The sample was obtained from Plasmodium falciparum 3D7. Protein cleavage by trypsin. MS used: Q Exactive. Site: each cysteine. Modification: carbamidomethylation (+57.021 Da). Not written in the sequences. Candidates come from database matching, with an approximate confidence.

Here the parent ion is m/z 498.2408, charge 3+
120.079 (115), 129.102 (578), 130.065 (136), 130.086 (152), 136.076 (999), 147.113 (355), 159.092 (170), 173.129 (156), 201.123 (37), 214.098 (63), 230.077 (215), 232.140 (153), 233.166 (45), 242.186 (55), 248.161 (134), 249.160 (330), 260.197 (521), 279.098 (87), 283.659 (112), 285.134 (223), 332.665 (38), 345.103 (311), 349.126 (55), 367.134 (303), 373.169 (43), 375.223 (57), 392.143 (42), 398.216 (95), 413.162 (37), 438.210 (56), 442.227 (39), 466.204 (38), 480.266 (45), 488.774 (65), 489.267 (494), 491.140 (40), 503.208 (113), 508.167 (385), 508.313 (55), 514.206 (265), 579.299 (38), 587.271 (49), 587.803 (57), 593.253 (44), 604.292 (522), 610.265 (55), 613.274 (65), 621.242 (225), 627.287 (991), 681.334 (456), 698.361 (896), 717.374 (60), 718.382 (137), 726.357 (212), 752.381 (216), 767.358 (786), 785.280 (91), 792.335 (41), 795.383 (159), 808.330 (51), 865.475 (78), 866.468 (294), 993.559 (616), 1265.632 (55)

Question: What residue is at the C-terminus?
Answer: Lysine, symbol K.

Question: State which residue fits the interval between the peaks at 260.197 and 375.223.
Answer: They sit 115.026 apart, and that matches aspartate (D) (residue mass 115.027).

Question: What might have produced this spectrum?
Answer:
* LFHNDVYDNDIK: 99%

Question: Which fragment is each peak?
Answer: y1 = 147.11, y2 = 260.20, y3 = 375.22, y4 = 489.27, y5 = 604.29, y6 = 767.36, b3 = 398.22, b5 = 627.29, b6 = 726.36, y1-H2O = 129.10, y1-NH3 = 130.09, y2-H2O = 242.19, y5-NH3 = 587.27, b5-NH3 = 610.27, a2 = 233.17, a6 = 698.36, int ND = 230.08, int YD = 279.10, int FH = 285.13, int DND = 345.10, int HND = 367.13, int HNDV = 466.20, int YDND = 508.17, int FHND = 514.21, Imm-F = 120.08, Imm-Y = 136.08